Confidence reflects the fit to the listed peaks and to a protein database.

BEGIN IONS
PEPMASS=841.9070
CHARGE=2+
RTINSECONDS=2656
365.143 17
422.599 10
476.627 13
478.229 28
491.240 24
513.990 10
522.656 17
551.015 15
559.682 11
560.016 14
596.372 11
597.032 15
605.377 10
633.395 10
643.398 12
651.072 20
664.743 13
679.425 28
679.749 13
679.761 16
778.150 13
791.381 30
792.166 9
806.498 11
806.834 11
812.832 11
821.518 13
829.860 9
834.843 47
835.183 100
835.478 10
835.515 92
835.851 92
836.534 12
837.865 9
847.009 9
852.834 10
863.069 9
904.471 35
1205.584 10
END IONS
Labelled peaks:
491.240  y4
791.381  y7
904.471  y8
1205.584  y10
365.143  b3
478.229  b4
Assignment: SNYIDWINSVMARN
Confidence in the match: strong, 90%
Modifications: none
Chemical formula: C73H111N21O23S
Error: +6.7 ppm
Share of listed intensity explained: 17%
Bonds covered: 5 of 13
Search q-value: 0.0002
Protein match: Chymotrypsin-like elastase family member 2A (Cela2a, P05208)
Taxon: Mus musculus
Neutral mass: 1681.799 Da

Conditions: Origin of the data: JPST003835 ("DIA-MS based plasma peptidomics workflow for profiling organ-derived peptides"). The sample was sourced from Mus musculus. Conditions of this sample: material: pancreas; extract: endogenous peptide extract. The samples were not digested with a protease. Source instrument: timsTOF HT.